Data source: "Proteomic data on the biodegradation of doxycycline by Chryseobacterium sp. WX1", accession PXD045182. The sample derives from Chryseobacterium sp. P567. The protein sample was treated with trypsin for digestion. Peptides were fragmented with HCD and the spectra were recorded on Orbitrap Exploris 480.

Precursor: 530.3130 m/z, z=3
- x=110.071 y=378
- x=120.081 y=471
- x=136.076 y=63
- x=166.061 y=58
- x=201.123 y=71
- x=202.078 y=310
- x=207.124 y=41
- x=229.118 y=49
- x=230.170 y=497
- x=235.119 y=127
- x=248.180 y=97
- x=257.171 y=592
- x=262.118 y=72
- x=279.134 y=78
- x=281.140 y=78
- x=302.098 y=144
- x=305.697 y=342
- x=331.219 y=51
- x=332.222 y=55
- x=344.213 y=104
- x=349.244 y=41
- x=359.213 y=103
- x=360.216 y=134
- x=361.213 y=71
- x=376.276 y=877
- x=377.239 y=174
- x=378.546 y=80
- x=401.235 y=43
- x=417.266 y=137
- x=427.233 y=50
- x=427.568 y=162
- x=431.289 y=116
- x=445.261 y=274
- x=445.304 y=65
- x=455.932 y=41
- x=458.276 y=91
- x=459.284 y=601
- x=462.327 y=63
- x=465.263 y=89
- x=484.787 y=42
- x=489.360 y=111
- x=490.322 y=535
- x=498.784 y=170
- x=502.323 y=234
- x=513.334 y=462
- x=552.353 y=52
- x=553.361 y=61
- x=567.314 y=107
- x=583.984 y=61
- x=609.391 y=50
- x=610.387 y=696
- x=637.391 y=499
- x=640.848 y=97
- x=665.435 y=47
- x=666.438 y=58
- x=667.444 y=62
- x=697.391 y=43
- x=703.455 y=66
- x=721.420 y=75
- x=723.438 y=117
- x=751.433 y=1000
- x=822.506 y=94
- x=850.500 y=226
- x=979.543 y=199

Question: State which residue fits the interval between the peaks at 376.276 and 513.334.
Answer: The gap is 137.058, which matches histidine (H), residue mass 137.059.

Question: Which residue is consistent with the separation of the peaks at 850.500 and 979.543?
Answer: Gap: 129.043 | Match: glutamate (E) | Residue mass: 129.043

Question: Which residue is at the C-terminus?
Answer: The residue is lysine (K).

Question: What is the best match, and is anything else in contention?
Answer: [TMT6plex]-FIFNVEPHK[TMT6plex] (confidence 99%)

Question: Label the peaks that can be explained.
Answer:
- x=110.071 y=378 imm. H
- x=120.081 y=471 imm. F
- x=136.076 y=63 unassigned
- x=166.061 y=58 unassigned
- x=201.123 y=71 int VE-CO
- x=202.078 y=310 unassigned
- x=207.124 y=41 int PH-CO
- x=229.118 y=49 int VE
- x=230.170 y=497 cleaved tag
- x=235.119 y=127 int PH
- x=248.180 y=97 unassigned
- x=257.171 y=592 y2^2+
- x=262.118 y=72 int FN
- x=279.134 y=78 unassigned
- x=281.140 y=78 unassigned
- x=302.098 y=144 unassigned
- x=305.697 y=342 y3^2+
- x=331.219 y=51 unassigned
- x=332.222 y=55 unassigned
- x=344.213 y=104 unassigned
- x=349.244 y=41 a1
- x=359.213 y=103 unassigned
- x=360.216 y=134 unassigned
- x=361.213 y=71 y4-H2O^2+
- x=376.276 y=877 y1
- x=377.239 y=174 b1
- x=378.546 y=80 unassigned
- x=401.235 y=43 unassigned
- x=417.266 y=137 unassigned
- x=427.233 y=50 unassigned
- x=427.568 y=162 unassigned
- x=431.289 y=116 unassigned
- x=445.261 y=274 unassigned
- x=445.304 y=65 unassigned
- x=455.932 y=41 unassigned
- x=458.276 y=91 unassigned
- x=459.284 y=601 unassigned
- x=462.327 y=63 a2
- x=465.263 y=89 unassigned
- x=484.787 y=42 unassigned
- x=489.360 y=111 unassigned
- x=490.322 y=535 b2
- x=498.784 y=170 unassigned
- x=502.323 y=234 unassigned
- x=513.334 y=462 y2
- x=552.353 y=52 unassigned
- x=553.361 y=61 unassigned
- x=567.314 y=107 unassigned
- x=583.984 y=61 unassigned
- x=609.391 y=50 a3
- x=610.387 y=696 y3
- x=637.391 y=499 b3
- x=640.848 y=97 unassigned
- x=665.435 y=47 unassigned
- x=666.438 y=58 unassigned
- x=667.444 y=62 unassigned
- x=697.391 y=43 unassigned
- x=703.455 y=66 unassigned
- x=721.420 y=75 y4-H2O
- x=723.438 y=117 a4
- x=751.433 y=1000 b4
- x=822.506 y=94 a5
- x=850.500 y=226 b5
- x=979.543 y=199 b6